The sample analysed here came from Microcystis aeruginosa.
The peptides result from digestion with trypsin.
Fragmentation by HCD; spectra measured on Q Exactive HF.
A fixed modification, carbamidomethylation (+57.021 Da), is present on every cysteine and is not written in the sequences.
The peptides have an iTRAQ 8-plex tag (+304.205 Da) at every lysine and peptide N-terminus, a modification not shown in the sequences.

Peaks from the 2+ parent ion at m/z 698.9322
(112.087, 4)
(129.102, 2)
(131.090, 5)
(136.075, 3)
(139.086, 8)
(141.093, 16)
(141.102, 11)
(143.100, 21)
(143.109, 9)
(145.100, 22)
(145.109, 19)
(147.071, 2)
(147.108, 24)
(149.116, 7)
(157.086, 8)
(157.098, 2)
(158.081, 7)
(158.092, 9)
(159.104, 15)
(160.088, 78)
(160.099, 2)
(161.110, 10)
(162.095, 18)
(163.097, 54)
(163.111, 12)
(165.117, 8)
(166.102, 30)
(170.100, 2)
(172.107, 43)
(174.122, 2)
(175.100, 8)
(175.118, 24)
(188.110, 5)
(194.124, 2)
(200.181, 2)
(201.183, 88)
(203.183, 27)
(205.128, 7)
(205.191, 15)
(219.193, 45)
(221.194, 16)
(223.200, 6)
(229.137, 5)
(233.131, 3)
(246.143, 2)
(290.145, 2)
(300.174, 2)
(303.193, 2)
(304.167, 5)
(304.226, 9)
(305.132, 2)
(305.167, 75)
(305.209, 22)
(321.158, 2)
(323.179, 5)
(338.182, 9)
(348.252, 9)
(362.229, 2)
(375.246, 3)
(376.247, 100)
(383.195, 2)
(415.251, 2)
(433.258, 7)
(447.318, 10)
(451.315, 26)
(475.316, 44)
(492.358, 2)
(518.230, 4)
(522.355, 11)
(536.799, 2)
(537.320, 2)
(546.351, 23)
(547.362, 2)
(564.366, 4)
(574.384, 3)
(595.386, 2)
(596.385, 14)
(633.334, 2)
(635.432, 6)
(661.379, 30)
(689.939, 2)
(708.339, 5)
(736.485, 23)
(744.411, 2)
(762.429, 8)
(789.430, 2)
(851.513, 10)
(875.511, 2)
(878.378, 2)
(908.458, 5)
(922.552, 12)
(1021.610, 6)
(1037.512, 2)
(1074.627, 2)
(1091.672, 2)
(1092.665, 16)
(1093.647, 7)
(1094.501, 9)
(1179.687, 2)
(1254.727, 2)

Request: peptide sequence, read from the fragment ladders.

Precursor m/z 698.9322 at 2+ works out to 1395.850 Da neutral mass.

The y ladder begins at 19.018 (water plus a proton) and is read from the C-terminus:
y1 451.315: +432.297 = K(+304.21)
y2 522.355: +71.040 = A
y3 635.432: +113.077 = L/I
y4 736.485: +101.053 = T
y5 851.513: +115.028 = possibly D
y6 922.552: +71.039 = A
y7 1021.610: +99.058 = V
How far from the last y ion to MH+? 375.25 = A with the terminal +304.21

b fragments, read from the N-terminus, starting with one proton (1.007):
b1 376.247: +375.240 = A with the terminal +304.21
b2 475.316: +99.069 = V
b3 546.351: +71.035 = A
b4 661.379: +115.028 = possibly D
b5 762.429: +101.050 = T
b6 875.511: +113.082 = L/I
Spacing between the final b ion and MH+ minus water: 503.34 = possibly A + K(+304.21) (order not shown)

These steps get as far as AVA[115.028]TLAK, leaving the gaps open. Any L could be I.

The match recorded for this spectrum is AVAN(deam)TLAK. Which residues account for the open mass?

Gap 115.028 -> N(deam) (115.027)
Calculated mass 1395.855 Da; observed 1395.850 Da.

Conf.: 99%
Peak annotations: 305.209 -> tag ion | 348.252 -> a1 | 376.247 -> b1 | 447.318 -> a2 | 451.315 -> y1 | 475.316 -> b2 | 522.355 -> y2 | 546.351 -> b3 | 635.432 -> y3 | 661.379 -> b4 | 689.939 -> precursor-H2O 2+ | 736.485 -> y4 | 744.411 -> b5-H2O | 762.429 -> b5 | 851.513 -> y5 | 875.511 -> b6 | 922.552 -> y6 | 1021.610 -> y7